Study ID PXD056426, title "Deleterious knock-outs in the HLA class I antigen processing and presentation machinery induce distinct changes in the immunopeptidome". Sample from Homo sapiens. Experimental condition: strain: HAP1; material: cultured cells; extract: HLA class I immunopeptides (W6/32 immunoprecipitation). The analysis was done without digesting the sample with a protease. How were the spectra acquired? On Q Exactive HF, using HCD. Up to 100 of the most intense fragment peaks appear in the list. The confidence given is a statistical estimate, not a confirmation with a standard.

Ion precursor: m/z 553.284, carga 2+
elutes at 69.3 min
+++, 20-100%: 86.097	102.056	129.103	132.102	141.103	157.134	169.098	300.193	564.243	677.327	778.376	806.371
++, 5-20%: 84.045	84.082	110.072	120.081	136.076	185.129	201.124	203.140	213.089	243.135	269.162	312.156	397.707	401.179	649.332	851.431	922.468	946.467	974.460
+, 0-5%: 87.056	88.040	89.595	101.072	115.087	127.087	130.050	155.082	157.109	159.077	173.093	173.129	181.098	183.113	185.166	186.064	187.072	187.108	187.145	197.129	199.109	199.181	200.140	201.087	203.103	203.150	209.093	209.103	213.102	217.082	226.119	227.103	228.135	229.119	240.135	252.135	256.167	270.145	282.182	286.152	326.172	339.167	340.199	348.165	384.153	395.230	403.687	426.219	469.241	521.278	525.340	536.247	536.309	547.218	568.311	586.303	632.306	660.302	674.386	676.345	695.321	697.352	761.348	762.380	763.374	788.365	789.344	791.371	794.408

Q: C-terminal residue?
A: Leucine or isoleucine (L/I).

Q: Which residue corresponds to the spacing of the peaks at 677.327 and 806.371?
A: Delta = 129.044; match: glutamate (E) (residue mass 129.043).

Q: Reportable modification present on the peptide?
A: No modification to report.

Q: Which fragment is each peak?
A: y1 +L 132.102, y2 +A 203.140, y3 +P 300.193, b2 +RE 286.152, b3 +D 401.179, b4 +Y 564.243, b5 +I 677.327, b5(2+) 339.167, b6 +E 806.371, b6(2+) 403.687, b8 +PA 974.460, y2-H2O 185.129, y3-H2O 282.182, b3-NH3 384.153, b4-NH3 547.218, b5-NH3 660.302, b6-H2O 788.365, b6-NH3 789.344, a4 536.247, a5 649.332, a6 778.376, a8 946.467, internal PA-CO 141.103, internal PA 169.098, internal EP-CO 199.109, internal EP-H2O 209.093, internal EP 227.103, internal IE 243.135, imm E-H2O 84.045, imm L/I 86.097, imm D 88.040, imm E 102.056, imm Y 136.076

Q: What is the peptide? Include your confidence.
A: REDYIEPAL
Assignment confidence: firm
Other candidates: none in contention

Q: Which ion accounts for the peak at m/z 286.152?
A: mz=286.152; ion=b2; description=the first 2 residues (RE), charge 1+

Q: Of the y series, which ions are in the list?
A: y1, y2 and y3.

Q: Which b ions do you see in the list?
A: b2, b3, b4, b5, b6 and b8.

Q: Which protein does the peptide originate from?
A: Lysine-specific demethylase 4A (KDM4A, O75164), residues 1050 to 1058.